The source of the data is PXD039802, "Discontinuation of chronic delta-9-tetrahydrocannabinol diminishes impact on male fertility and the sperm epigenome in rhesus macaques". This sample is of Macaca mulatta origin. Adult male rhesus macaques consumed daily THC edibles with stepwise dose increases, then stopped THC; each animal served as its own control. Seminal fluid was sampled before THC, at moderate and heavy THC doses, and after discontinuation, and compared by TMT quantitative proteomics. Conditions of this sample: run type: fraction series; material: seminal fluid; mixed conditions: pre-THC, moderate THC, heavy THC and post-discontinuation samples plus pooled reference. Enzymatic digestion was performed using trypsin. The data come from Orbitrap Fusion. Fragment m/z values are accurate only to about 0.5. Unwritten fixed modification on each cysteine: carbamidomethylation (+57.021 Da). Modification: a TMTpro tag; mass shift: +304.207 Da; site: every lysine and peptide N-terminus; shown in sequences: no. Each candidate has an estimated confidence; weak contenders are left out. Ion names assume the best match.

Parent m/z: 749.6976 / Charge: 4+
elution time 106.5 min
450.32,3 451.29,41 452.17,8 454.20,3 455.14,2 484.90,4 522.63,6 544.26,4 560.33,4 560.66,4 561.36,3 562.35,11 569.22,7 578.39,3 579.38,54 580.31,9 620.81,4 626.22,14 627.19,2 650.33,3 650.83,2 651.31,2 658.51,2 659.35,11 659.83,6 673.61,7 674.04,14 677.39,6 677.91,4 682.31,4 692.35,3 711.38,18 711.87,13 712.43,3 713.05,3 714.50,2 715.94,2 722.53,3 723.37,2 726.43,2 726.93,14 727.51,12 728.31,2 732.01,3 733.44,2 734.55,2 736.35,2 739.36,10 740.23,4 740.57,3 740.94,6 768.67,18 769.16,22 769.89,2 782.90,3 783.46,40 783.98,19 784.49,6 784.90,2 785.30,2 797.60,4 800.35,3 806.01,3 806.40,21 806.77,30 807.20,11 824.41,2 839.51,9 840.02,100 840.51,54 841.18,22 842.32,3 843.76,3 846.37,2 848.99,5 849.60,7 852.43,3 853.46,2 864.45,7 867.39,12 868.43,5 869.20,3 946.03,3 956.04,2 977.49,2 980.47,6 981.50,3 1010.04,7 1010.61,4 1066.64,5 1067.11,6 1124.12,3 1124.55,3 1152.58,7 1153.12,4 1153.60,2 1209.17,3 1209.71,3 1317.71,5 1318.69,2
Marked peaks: y1 451.29, y2 579.38, y5 864.45, y9(2+) 659.35, b8(2+) 726.93, b9(2+) 783.46, b10(2+) 840.02, y2-17 562.35, y1 isotope 452.17, y2 isotope 580.31
Proposed peptide: GKDLSMIVLLPNEIN[+0.9840]GLQK (probable, 90%)
PTMs: deamidation on N15; Chemical formula: C116[13C]21H234N26[15N]6O38S; Calculated mass: 2994.7609 Da; Cleavages seen: 6 of 18; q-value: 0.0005